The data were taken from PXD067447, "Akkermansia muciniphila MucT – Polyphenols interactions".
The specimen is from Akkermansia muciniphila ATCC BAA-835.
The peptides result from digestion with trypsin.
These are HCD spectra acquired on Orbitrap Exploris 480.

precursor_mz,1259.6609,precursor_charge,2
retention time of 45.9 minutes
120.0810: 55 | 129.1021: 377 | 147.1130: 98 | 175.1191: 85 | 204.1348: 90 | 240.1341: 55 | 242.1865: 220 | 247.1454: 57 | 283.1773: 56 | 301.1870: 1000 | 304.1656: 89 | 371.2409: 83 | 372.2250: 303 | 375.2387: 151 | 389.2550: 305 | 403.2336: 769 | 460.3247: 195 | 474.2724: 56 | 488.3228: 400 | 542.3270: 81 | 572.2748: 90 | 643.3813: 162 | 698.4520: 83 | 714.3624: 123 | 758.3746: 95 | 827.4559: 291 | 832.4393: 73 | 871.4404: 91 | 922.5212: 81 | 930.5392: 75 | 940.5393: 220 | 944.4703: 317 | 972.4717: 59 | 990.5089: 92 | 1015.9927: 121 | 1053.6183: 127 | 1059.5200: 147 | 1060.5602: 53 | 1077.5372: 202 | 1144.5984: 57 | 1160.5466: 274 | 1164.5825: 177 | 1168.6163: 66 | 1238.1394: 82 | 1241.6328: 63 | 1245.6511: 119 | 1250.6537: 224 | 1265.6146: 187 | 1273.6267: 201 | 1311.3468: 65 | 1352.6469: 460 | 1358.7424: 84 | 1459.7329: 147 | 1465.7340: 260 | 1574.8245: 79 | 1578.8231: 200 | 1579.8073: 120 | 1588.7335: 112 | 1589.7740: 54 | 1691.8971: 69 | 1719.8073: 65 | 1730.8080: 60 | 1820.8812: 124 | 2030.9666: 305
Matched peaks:
* 147.1130 = y1
* 204.1348 = y2
* 301.1870 = y3
* 372.2250 = y4
* 542.3270 = y6
* 643.3813 = y7
* 944.4703 = y10
* 1160.5466 = y12
* 1273.6267 = y13
* 1459.7329 = y14
* 1588.7335 = y15
* 1719.8073 = y16
* 2030.9666 = y19
* 1015.9927 = y19^2+
* 242.1865 = b2
* 389.2550 = b3
* 488.3228 = b4
* 698.4520 = b6
* 930.5392 = b8
* 1245.6511 = b10
* 1358.7424 = b11
* 1574.8245 = b13
* 129.1021 = y1-H2O
* 283.1773 = y3-H2O
* 371.2409 = b3-H2O
* 460.3247 = a4
* 1250.6537 = parent-H2O^2+
* 247.1454 = int. FV
* 375.2387 = int. KFV
* 572.2748 = int. PITME
* 120.0810 = Imm-F
Sequence: LKFVPITMEWLTDGEDTGLAPGK - 0.90
Mods: none
Elemental formula: C115H180N26O35S
Theoretical neutral mass: 2517.2825 Da
Error: +9.8 ppm
Backbone bonds with an ion: 16 of 22
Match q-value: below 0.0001
Measured neutral mass: 2517.307 Da
Order taken from the database: L1-K2, P5-I6, T12-D13, G14-D16, G18-L19
Likely co-fragmented peptide: ILLTEQEILLSTSSGTGLMEGAVR (2+), giving y1 175.1191, b7 827.4559, y8 832.4393, b8 940.5393, y10 990.5089, b9 1053.6183, y11 1077.5372, y13 1265.6146, y14 1352.6469, y15 1465.7340, y16 1578.8231, y17 1691.8971